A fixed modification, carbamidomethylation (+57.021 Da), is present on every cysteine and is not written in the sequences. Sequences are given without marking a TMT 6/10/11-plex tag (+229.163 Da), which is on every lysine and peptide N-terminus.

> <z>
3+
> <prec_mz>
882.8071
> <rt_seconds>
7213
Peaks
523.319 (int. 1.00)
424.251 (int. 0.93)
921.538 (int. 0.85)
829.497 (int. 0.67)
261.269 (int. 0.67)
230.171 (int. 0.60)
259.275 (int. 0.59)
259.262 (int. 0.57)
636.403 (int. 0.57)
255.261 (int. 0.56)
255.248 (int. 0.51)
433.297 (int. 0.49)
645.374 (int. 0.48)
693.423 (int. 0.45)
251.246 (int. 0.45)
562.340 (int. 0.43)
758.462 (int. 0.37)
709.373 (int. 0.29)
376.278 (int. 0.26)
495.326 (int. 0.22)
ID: GHVIGIDLGTTNSCVAIM(+15.99)EGK - 90%
Elemental formula: C107[13C]8H194N28[15N]2O36S2
Monoisotopic mass: 2645.3923 Da
Precursor mass error: +2.7 ppm
Matched intensity: 70%
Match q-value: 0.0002
From protein: Molecular chaperone DnaK (MGAL_10B029984, A0A8B6FW92)
Residues whose order the peaks leave open: G1-H2, I6-D7, L8-I17
Assignments: 230.17 [whole tag] | 376.28 [y1] | 424.25 [b2] | 433.30 [y2] | 495.33 [a3] | 523.32 [b3] | 562.34 [y3] | 636.40 [b4] | 645.37 [y4-CH4SO] | 693.42 [b5] | 709.37 [y4] | 758.46 [y5-CH4SO] | 829.50 [y6-CH4SO] | 921.54 [b7]

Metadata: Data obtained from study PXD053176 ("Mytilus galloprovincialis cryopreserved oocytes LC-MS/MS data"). Organism(s): Mytilus galloprovincialis. Protein extraction, acetone precipitation, TCEP reduction, iodoacetamide alkylation, trypsin digestion, TMT10plex labelling, multiplexing and pre-fractionation into 8 fractions; LC-ESI-MS/MS on an LTQ Orbitrap Elite. The sample: material: oocytes; multiplexed conditions: seawater control, DMSO 1.5 M, ethylene glycol 1.5 M, each cryoprotectant with flash freezing or monitored slow freezing; fraction: 6. Enzyme: trypsin. The instrument was LTQ Orbitrap Elite.